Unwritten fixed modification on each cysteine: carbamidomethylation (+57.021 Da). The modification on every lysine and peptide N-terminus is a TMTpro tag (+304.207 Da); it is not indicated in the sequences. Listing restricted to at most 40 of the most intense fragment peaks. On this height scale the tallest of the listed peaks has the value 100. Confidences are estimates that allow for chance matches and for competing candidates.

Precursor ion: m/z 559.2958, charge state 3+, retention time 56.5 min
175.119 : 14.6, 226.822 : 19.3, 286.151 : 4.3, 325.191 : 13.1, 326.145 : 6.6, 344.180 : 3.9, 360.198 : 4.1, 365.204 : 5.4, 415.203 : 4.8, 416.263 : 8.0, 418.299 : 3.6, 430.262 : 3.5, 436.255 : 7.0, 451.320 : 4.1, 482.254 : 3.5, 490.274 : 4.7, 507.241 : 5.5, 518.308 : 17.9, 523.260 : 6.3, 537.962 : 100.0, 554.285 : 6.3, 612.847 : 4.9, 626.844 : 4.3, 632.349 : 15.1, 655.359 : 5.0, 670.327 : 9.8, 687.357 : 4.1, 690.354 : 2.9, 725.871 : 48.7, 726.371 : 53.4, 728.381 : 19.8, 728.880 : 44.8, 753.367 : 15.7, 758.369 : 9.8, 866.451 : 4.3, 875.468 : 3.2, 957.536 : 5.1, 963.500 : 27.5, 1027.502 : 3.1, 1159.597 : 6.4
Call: MGRPLM[Oxidation]FYGQR
Probability: 99%
Modified residues: oxidation on M6
Precursor mass error: -0.2 ppm
Backbone bonds with an ion: 8 of 10
Neutral mass: 1674.866 Da
Order not fixed by the main ion series: G2-R3, P4-L5
Peak assignments:
mz,ion
537.962,precursor-CH4SO^3+
963.500,y8-CH4SO
753.367,y6-CH4SO
632.349,b3-NH3
175.119,y1
325.191,b3^2+
670.327,y5
436.255,b1
523.260,y4
365.204,b4-NH3^2+
866.451,y7-CH4SO
286.151,y2-NH3
360.198,y3
687.357,b9^2+
430.262,b5^2+
1027.502,y8

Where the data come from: The peptides come from proteins digested with trypsin. Measured on Orbitrap Fusion Lumos.